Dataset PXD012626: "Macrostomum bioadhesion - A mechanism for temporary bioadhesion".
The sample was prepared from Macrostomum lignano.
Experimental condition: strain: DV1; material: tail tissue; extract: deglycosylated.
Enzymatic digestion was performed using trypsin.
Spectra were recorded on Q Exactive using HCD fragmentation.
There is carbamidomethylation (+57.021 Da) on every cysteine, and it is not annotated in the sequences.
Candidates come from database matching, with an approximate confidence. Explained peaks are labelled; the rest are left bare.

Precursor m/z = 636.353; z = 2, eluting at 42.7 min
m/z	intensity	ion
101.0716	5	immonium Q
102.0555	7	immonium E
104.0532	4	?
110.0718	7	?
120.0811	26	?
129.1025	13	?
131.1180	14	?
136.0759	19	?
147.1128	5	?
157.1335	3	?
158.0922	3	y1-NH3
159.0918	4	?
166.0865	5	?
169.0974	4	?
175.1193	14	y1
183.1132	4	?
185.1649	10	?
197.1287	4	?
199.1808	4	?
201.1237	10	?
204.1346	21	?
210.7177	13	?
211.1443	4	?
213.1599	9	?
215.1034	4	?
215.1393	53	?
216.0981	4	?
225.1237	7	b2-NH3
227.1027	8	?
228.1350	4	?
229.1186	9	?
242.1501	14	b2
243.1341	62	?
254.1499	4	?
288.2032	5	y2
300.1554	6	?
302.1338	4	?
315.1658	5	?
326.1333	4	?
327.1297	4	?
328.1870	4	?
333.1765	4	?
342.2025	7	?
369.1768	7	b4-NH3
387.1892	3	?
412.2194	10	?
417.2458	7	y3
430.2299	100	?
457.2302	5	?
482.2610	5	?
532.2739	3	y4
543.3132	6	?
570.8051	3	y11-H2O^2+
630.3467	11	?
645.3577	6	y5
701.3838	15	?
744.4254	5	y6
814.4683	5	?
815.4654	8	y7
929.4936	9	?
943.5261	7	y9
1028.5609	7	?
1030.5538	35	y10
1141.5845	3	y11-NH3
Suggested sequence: IQSGAAVLDELR, probability 0.99
PTMs: none | Molecular formula: C54H94N16O19 | Share of listed intensity explained: 20% | Bonds covered: 9 of 11 | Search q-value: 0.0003 | Neutral mass: 1270.691 Da | Order taken from the database: I1-Q2, G4-A5
Probable second peptide in the scan: LEVDLASIPEGK (2+), giving y1 147.1128 | y2 204.1346 | b2 243.1341 | y3 333.1765 | b3 342.2025 | y4 430.2299 | b4 457.2302 | y5 543.3132 | y6 630.3467 | y7 701.3838 | y8 814.4683 | y9 929.4936 | y10 1028.5609